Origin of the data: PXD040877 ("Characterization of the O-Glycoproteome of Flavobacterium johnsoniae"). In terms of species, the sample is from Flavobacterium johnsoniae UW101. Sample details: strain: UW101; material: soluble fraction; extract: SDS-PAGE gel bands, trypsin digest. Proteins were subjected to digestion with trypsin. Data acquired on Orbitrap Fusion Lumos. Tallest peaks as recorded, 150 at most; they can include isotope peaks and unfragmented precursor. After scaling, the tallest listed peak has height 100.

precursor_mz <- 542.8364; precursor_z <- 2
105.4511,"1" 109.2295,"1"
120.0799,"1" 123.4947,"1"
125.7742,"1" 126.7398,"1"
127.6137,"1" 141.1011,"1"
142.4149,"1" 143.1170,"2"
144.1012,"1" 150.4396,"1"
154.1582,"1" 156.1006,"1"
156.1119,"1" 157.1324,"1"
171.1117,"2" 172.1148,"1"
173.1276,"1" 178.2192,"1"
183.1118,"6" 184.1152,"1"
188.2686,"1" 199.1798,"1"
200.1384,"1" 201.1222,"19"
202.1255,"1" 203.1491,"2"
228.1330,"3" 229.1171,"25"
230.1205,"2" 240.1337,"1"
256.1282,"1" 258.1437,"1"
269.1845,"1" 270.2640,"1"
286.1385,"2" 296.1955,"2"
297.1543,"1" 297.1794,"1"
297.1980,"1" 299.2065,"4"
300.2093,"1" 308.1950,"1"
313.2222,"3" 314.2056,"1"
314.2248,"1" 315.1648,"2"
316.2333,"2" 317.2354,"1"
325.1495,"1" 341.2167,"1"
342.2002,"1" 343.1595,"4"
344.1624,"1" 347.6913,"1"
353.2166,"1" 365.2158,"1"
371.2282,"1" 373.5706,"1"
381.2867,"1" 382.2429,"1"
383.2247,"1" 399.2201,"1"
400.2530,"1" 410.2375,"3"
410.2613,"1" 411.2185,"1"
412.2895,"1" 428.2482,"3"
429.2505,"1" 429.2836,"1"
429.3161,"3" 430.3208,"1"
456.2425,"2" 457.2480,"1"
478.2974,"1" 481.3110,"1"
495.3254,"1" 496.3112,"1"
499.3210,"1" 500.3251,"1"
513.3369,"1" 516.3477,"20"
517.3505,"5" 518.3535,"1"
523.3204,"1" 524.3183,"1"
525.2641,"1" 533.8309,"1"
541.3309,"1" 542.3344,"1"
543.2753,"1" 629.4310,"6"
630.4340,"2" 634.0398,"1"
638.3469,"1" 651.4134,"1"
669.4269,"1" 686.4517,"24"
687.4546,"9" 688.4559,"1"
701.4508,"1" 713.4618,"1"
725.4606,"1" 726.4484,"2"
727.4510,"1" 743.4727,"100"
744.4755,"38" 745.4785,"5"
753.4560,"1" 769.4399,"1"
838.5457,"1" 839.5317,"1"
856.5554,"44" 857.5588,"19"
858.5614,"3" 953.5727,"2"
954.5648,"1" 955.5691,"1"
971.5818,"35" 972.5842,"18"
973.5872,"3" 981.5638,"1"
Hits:
1. IDLDRIIVK [strong, 90%]
Molecular formula: C49H89N13O14 | Calculated mass: 1083.6652 Da | Error: -6.4 ppm | Explained intensity: 68% | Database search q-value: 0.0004 | Taxon: Flavobacterium johnsoniae | Measured neutral mass: 1083.658 Da | Stretches of unproven order: D4-K9
Labelled peaks:
201.1222: a(2)
202.1255: a(2) iso1
229.1171: b(2)
230.1205: b(2) iso1
314.2056: a(3)
342.2002: b(3)
533.8309: precursor-H2O^2
725.4606: y(6)-H2O
726.4484: y(6)-NH3
727.4510: y(6)-NH3 iso1
743.4727: y(6)
744.4755: y(6) iso1
745.4785: y(6) iso2
838.5457: y(7)-H2O
839.5317: y(7)-NH3
856.5554: y(7)
857.5588: y(7) iso1
858.5614: y(7) iso2
953.5727: y(8)-H2O
971.5818: y(8)
972.5842: y(8) iso1
973.5872: y(8) iso2